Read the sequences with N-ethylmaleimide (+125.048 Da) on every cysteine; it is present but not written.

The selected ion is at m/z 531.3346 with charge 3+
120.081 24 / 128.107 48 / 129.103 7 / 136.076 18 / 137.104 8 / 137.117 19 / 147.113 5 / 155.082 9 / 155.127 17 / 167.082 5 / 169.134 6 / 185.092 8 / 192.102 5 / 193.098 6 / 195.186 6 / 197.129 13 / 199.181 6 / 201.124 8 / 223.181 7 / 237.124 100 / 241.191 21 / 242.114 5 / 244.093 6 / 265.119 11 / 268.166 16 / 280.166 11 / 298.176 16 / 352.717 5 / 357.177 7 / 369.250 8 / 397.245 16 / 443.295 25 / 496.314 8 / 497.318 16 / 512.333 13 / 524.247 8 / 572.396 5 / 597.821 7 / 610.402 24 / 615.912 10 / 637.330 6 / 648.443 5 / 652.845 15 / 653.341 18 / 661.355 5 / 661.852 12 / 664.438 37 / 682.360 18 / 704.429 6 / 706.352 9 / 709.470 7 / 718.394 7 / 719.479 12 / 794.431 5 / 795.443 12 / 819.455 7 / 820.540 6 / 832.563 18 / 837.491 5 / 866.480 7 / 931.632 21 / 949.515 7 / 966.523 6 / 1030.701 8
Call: TYPSLVVLAK(+8)PFLK(+8) (secure, 99%)
Monoisotopic mass: 1590.9720 Da
Error: +6.3 ppm
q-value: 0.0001
Protein: Relative of woc, isoform C (row, A0A0B4KER0)
Residues: 229-242
Protein's organism: Drosophila melanogaster
Precursor neutral mass: 1590.982 Da
Matched peaks: {"imm(F)": 120.081, "imm(Y)": 136.076, "y(1)-H2O": 137.117, "y(1)": 155.127, "a(2)": 237.124, "b(2)": 265.119, "internal PSL-H2O": 280.166, "internal PSL": 298.176, "internal PSLV": 397.245, "y(12)³⁺": 443.295, "internal PSLVV": 496.314, "y(4)": 512.333, "y(10)²⁺": 572.396, "y(11)²⁺": 615.912, "y(5)": 648.443, "b(6)": 661.355, "y(12)²⁺": 664.438, "y(6)": 719.479, "y(7)": 832.563, "y(8)": 931.632, "y(9)": 1030.701}

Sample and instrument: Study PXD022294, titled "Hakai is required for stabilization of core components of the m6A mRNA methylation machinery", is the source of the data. The sample derives from Drosophila melanogaster. Recorded for this sample: strain: S2R+; material: cells; silac mix: Hakai knockdown (heavy) vs lacZ control knockdown (light), forward. Proteolytic enzyme: trypsin. Acquired on Q Exactive Plus with HCD.